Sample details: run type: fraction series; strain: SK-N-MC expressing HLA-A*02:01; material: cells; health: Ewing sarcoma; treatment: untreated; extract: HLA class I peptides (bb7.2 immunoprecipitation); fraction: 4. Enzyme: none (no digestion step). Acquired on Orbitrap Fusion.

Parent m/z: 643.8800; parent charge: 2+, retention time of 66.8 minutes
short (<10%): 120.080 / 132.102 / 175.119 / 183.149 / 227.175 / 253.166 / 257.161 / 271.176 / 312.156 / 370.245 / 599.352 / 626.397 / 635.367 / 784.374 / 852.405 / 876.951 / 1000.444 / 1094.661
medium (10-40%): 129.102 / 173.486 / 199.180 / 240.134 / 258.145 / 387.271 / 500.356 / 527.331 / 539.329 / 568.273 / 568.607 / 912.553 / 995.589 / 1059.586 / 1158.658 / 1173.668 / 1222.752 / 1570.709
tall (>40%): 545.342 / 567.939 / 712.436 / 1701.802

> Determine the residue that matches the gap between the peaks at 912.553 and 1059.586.
Gap of 147.033 observed, consistent with residue mass 147.035 for methionine (M) with oxidation.

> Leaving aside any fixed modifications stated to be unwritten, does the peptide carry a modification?
Yes - oxidation on M3.

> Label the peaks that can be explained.
132.102 → y1
500.356 → y4
712.436 → y6
912.553 → y8
1059.586 → y9
1158.658 → y10
271.176 → y2-NH3
995.589 → y9-CH4SO
1094.661 → y10-CH4SO
635.367 → precursor-NH3 2+
312.156 → internal-PDV

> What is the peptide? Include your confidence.
KVM[Oxidation]SIPDVIRL (prob. 0.98)

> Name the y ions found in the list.
y1, y4, y6, y8, y9 and y10.

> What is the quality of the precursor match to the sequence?
The error is +2.1 ppm, given a calculated m/z of 643.8787.

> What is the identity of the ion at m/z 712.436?
Assignment for m/z 712.436: y6, i.e. the last 6 residues (PDVIRL), charge 1+.

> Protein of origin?
cAMP-dependent protein kinase catalytic subunit PRKX (PRKX, P51817), residues 78 to 88.